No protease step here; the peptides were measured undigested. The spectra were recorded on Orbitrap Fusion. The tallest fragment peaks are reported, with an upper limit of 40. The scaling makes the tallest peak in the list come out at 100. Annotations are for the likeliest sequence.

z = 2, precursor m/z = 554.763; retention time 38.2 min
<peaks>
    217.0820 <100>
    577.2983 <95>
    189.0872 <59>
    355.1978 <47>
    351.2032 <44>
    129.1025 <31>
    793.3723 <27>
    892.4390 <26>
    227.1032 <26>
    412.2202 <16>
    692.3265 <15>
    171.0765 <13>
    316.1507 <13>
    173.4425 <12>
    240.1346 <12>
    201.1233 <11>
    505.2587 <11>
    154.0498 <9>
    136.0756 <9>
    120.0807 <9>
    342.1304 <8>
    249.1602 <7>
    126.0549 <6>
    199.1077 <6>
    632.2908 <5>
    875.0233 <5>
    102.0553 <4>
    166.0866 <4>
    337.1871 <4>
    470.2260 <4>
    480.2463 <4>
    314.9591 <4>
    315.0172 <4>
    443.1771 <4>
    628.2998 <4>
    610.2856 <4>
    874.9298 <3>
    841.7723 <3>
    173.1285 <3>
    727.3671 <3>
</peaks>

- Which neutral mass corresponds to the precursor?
  It is 1107.511 Da, since (m/z − 1.00728) × 2 gives that value.

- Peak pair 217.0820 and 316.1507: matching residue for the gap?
  Gap: 99.0687 | Match: valine (V) | Residue mass: 99.0684

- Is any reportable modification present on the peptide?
  No modifications to list.

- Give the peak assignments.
  166.0866: y1, 351.2032: y3, 480.2463: y4, 577.2983: y5, 692.3265: y6, 793.3723: y7, 892.4390: y8, 217.0820: b2, 316.1507: b3, 189.0872: a2, 173.1285: VT-CO internal, 199.1077: PE-CO internal, 201.1233: VT internal, 227.1032: PE internal, 337.1871: PEK-H2O internal, 342.1304: DPE internal, 355.1978: PEK internal, 412.2202: PEKG internal, 443.1771: TDPE internal, 470.2260: DPEK internal, 102.0553: immonium E, 120.0807: immonium F

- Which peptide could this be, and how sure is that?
  SEVTDPEKGF
Match confidence: almost certain, 99%
Other possibilities: nothing close

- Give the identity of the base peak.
  m/z 217.0820 represents b2, namely the first 2 residues (SE), charge 1+.

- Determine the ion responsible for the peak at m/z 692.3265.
  m/z 692.3265 = y6; the last 6 residues (DPEKGF), charge 1+.